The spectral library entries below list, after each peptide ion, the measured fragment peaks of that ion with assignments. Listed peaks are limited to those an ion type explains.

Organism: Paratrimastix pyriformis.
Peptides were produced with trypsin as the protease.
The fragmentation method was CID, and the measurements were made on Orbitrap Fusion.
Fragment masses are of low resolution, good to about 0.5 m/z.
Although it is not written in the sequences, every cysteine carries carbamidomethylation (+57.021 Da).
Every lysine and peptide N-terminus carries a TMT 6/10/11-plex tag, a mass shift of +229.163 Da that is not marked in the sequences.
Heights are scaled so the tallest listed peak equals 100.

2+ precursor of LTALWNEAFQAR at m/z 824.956
```
(315.35 25%) (a1)
(343.32 59%) (b1)
(444.26 42%) (b2)
(445.22 15%) (b2 iso1)
(487.39 15%) (a3)
(497.35 13%) (b3-18)
(515.37 79%) (b3)
(516.40 20%) (b3 iso1)
(521.25 15%) (y4)
(592.34 83%) (y5)
(593.30 30%) (y5 iso1)
(628.43 100%) (b4)
(629.44 45%) (b4 iso1)
(721.35 19%) (y6)
(814.45 51%) (b5)
(835.37 25%) (y7)
(928.57 21%) (b6)
(1021.45 59%) (y8)
(1057.59 40%) (b7)
(1128.64 21%) (b8)
(1134.60 32%) (y9)
(1205.66 26%) (y10)
(1275.85 12%) (b9)
(1306.69 59%) (y11)
```
Confidence: 0.99

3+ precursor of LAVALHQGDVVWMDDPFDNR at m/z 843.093
```
(289.22 15%) (y2)
(481.97 23%) (b7(2+))
(567.81 50%) (b9(2+))
(584.48 12%) (b4)
(617.59 89%) (b10(2+))
(648.28 65%) (y5)
(649.37 33%) (y5 iso1)
(667.02 100%) (b11(2+))
(697.42 22%) (y11(2+) or b5)
(760.26 36%) (b12(2+))
(763.35 25%) (y6)
(825.66 26%) (b13(2+))
(834.52 24%) (b6)
(878.37 12%) (y7)
(883.28 29%) (b14(2+))
(931.70 11%) (b15-18(2+))
(940.70 63%) (b15(2+))
(989.06 13%) (b16(2+))
(1009.43 29%) (y8)
(1120.38 36%) (b18(2+))
(1195.58 36%) (y9)
(1196.45 28%) (y9 iso1)
(1294.62 19%) (y10)
(1295.69 15%) (y10 iso1)
```
Confidence: 0.99

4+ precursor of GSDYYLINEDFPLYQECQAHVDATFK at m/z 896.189
```
(376.35 9%) (y1)
(521.35 31%) (b7(2+))
(523.31 14%) (y2)
(643.02 28%) (b9(2+))
(679.61 100%) (y15(3+))
(728.74 34%) (y16(3+))
(810.45 13%) (y5)
(815.23 48%) (b5)
(928.49 54%) (b6)
(929.47 33%) (b6 iso1)
(970.28 10%) (y14(2+))
(1041.64 71%) (b7)
(1042.65 33%) (b7 iso1)
(1155.69 11%) (b8)
(1271.50 38%) (y19(2+))
(1399.91 10%) (b10)
(1546.92 16%) (b11)
```
Confidence: 0.99

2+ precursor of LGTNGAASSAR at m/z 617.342
```
(315.40 73%) (a1)
(343.33 80%) (b1)
(400.47 28%) (b2)
(420.12 19%) (y4)
(501.33 22%) (b3)
(597.44 25%) (b4-18)
(672.46 20%) (b5)
(716.45 15%) (y8-17)
(733.48 33%) (y8)
(734.36 14%) (y8 iso1)
(743.42 46%) (b6)
(891.49 100%) (y10)
(901.58 22%) (b8)
(988.54 15%) (b9)
(1041.48 15%) (b10-18)
(1042.60 21%) (b10-17)
(1059.58 26%) (b10)
```
Confidence: 0.99

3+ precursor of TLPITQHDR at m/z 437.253
```
(175.16 14%) (y1)
(271.25 35%) (b3(2+))
(278.26 3%) (y4(2+))
(290.25 12%) (y2)
(328.79 46%) (y5(2+))
(331.33 7%) (b1)
(369.33 9%) (b5-18(2+))
(378.37 22%) (b5(2+))
(427.30 54%) (y3)
(431.35 83%) (precursor-18(3+))
(444.36 100%) (b2)
(445.30 13%) (b2 iso1)
(555.25 40%) (y4)
(556.20 6%) (y4 iso1)
(568.41 25%) (b8(2+))
(654.50 57%) (b4)
(655.58 7%) (b4 iso1)
(656.44 86%) (y5)
(755.64 9%) (b5)
(769.39 4%) (y6)
```
Confidence: 0.99

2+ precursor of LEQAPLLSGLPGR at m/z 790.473
```
(312.31 15%) (y3-17)
(315.38 10%) (a1)
(329.32 18%) (y3)
(343.37 25%) (b1)
(442.26 4%) (y4)
(444.31 8%) (a2)
(472.29 39%) (b2)
(499.36 8%) (y5)
(572.38 8%) (a3)
(586.31 21%) (y6)
(600.30 52%) (b3)
(643.41 14%) (a4)
(671.43 73%) (b4)
(672.49 5%) (b4 iso1)
(699.46 8%) (y7)
(781.75 48%) (precursor-18(2+))
(853.62 4%) (a6)
(881.57 25%) (b6)
(909.62 100%) (y9)
(980.70 46%) (y10)
(994.69 20%) (b7)
(995.52 3%) (b7 iso1)
(1063.68 3%) (b8-18)
(1081.78 10%) (b8)
(1082.87 3%) (b8 iso1)
(1090.64 5%) (y11-18)
(1091.76 13%) (y11-17)
(1108.73 39%) (y11)
(1120.72 4%) (b9-18)
(1138.76 16%) (b9)
(1219.82 6%) (y12-18)
(1223.87 7%) (a10)
(1237.89 62%) (y12)
(1251.89 54%) (b10)
(1252.92 6%) (b10 iso1)
```
Confidence: 0.99